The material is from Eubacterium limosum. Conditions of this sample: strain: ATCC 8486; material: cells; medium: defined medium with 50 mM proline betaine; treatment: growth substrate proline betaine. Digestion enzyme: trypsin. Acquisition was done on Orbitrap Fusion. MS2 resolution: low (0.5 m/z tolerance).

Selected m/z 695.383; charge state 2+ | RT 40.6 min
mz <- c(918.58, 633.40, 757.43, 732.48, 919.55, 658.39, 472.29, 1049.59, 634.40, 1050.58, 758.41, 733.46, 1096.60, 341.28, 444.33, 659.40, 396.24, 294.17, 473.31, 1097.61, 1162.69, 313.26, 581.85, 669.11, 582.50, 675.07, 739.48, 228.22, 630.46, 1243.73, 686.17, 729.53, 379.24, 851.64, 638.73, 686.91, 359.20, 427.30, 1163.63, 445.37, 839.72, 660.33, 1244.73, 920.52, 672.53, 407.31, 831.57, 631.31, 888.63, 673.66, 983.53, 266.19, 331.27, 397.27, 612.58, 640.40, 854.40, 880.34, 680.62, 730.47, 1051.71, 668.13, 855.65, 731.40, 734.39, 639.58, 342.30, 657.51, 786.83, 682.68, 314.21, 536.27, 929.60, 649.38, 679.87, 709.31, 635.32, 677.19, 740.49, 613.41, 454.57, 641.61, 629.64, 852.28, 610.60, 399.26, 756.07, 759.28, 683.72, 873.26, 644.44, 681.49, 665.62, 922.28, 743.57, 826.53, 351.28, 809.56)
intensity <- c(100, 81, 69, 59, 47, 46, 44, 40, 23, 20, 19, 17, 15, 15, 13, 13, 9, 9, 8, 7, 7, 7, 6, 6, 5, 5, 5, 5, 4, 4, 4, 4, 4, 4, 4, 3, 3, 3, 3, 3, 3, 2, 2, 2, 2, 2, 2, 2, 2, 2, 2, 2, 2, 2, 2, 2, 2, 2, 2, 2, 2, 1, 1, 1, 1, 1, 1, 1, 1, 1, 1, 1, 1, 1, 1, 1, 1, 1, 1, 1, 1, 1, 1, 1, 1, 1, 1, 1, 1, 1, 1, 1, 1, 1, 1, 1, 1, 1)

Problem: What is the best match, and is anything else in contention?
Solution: {"GGILMWVPEIFK": "99%"}

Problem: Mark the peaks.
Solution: 228.22: b3, 294.17: y2, 313.26: a4, 341.28: b4, 407.31: y3, 444.33: a5, 472.29: b5, 473.31: b5 isotope, 581.85: y9 2+, 630.46: a6, 633.40: y5, 634.40: y5 isotope, 658.39: b6, 659.40: b6 isotope, 729.53: a7, 732.48: y6, 733.46: y6 isotope, 739.48: b7-H2O, 740.49: b7-H2O isotope, 757.43: b7, 758.41: b7 isotope, 918.58: y7, 919.55: y7 isotope, 1049.59: y8, 1050.58: y8 isotope, 1096.60: b10, 1097.61: b10 isotope, 1162.69: y9, 1163.63: y9 isotope, 1243.73: b11, 1244.73: b11 isotope

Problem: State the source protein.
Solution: Butyryl-CoA:acetate CoA-transferase (PTZ04_12760, A0ABT5UTF7), residues 59 to 70 (other genes whose proteins hold it: 2).

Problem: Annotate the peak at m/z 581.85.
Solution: The peak at m/z 581.85 is assigned to y9 2+, which represents the last 9 residues (LMWVPEIFK), charge 2+.

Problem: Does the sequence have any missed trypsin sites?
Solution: None present.

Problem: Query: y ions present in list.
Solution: y2, y3, y5, y6, y7, y8 and y9.